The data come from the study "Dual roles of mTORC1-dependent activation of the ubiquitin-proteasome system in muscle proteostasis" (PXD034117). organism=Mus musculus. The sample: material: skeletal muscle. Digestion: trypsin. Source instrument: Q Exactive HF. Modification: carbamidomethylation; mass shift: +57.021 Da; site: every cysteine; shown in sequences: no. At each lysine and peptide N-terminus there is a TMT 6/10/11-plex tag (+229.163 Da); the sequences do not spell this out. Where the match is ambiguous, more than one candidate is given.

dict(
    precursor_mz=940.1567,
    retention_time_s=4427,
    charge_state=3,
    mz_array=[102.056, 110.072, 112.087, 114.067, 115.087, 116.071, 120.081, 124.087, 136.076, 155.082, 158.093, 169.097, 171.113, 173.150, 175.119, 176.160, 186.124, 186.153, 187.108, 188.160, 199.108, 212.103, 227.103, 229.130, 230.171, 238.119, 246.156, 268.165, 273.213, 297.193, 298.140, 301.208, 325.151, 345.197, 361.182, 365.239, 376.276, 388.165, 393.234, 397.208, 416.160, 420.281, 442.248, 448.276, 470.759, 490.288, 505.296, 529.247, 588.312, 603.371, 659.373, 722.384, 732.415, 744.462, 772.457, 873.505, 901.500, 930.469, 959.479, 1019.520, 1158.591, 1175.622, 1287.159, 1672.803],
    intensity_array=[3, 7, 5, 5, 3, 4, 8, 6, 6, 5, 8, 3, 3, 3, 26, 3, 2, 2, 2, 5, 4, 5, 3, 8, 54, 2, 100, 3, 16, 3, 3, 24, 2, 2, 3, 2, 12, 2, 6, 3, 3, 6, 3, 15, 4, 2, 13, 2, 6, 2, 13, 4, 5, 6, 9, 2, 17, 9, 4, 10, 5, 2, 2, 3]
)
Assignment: AFGPGLEPTGCIVDRPAEFTIDAR (99%)
Modified residues: only the fixed ones; Molecular formula: C122[13C]4H197N32[15N]O38S; Error: +5.7 ppm; Backbone bonds with an ion: 12 of 23; Protein match: Filamin-C (Flnc, Q8VHX6); Species: Mus musculus; Order not shown by the fragments: P4-G5, P8-D14, P16-E18, F19-I21
Ions assigned: 102.056 (immonium E), 112.087 (immonium R-NH3), 120.081 (immonium F), 155.082 (GP internal), 158.093 (y_1-NH3), 169.097 (PA internal), 171.113 (GL internal), 175.119 (y_1), 199.108 (PT internal), 212.103 (GPG internal), 227.103 (EP internal), 229.130 (y_2-NH3), 230.171 (tag ion), 246.156 (y_2), 268.165 (PGL internal), 273.213 (a_1), 298.140 (PAE internal), 301.208 (b_1), 361.182 (y_3), 397.208 (PGLE internal), 416.160 (PTGC internal), 420.281 (a_2), 448.276 (b_2), 505.296 (b_3), 529.247 (PTGCI internal), 588.312 (y_10²⁺), 659.373 (b_5), 722.384 (y_6), 744.462 (a_6), 772.457 (b_6), 873.505 (a_7), 901.500 (b_7), 959.479 (y_17²⁺), 1019.520 (y_9), 1158.591 (y_10-NH3), 1175.622 (y_10), 1287.159 (b_22²⁺)